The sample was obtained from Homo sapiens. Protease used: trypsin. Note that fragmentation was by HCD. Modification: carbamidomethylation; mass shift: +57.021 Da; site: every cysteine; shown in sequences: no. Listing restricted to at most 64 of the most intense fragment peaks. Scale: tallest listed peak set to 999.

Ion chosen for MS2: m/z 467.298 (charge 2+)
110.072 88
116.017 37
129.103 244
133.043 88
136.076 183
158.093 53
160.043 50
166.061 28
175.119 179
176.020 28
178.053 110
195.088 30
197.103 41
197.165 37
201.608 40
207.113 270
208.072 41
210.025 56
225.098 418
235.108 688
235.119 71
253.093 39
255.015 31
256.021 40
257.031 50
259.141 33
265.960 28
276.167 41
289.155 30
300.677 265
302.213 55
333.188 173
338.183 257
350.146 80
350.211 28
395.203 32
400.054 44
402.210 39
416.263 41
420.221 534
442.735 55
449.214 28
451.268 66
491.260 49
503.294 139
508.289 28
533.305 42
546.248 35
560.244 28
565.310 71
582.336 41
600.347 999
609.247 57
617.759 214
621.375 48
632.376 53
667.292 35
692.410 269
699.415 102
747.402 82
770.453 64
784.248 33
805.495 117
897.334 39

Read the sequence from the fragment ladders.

Neutral precursor mass: 932.581 Da, from m/z 467.298 at charge 2+.

y series, read from the C-terminus, starting from water plus a proton (19.018):
y1 175.119: +156.101 = R
y2 338.183: +163.064 = Y
y3 395.203: +57.020 = G
y4 508.289: +113.086 = L/I
y5 621.375: +113.086 = L/I
y6 692.410: +71.035 = A
y7 805.495: +113.085 = L/I
The gap from the last y ion to the whole peptide (MH+) is 128.09, which corresponds to K

Peptide match KIAILGYR; calc. mass 932.581 Da. Caveat: nothing in these steps tells L from I.

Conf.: 99%
Peak annotations:
ion	m/z
immonium Y	136.076
y1-NH3+	158.093
y1+	175.119
y2+	338.183
y3+	395.203
y4-NH3+	491.260
y4+	508.289
y5+	621.375
y6+	692.410
y7+	805.495
Further peaks fit a co-eluting peptide: SHLLNCCPHDVLSGTR (4+, m/z 467.22): b2+ 225.098, y2+ 276.167, y3+ 333.188, y4+ 420.221, b4+ 451.268, y5+ 533.305, b5+ 565.310, y6+ 632.376, y7+ 747.402